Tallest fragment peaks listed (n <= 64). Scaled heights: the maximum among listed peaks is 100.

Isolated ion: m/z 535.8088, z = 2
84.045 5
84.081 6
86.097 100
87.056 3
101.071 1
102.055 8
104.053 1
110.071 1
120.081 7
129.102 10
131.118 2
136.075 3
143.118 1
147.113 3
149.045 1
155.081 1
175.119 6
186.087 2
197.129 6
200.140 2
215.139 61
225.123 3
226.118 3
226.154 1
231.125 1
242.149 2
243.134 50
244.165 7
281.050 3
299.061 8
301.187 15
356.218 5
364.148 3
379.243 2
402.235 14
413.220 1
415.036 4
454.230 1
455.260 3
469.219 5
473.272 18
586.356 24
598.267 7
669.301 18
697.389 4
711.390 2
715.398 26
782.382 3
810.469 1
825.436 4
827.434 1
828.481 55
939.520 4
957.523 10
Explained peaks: immonium L/I at 86.10, a2 at 215.14, y8 at 828.48, b2 at 243.13, y7 at 715.40, y6 at 586.36, y5 at 473.27, y3 at 301.19, y4 at 402.24, y1-H2O at 129.10, y9 at 957.52, immonium E at 102.06, y2 at 244.17, immonium K-NH3 at 84.08, immonium E-H2O at 84.05, b3 at 356.22, y9-H2O at 939.52, y7-H2O at 697.39, b2-H2O at 225.12, y5-H2O at 455.26, y1 at 147.11, y2-H2O at 226.15, y8-H2O at 810.47, internal GP at 155.08
Possible sequences: {"LQ(+0.98)LEIATGPK": "99%"}
Modified residues: deamidation on Q2
Mass error: +1.0 ppm
Cleavages seen: 9 of 9
Observed mass: 1069.603 Da

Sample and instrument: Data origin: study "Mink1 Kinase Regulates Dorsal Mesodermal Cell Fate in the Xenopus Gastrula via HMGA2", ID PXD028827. The analysed material came from Xenopus tropicalis. Sample conditions: material: whole embryo lysate, soluble fraction; genotype: mink1 crispant; treatment: Cas9 with mink1 sgRNA injection; time: stage 12. The instrument was LTQ Orbitrap Elite.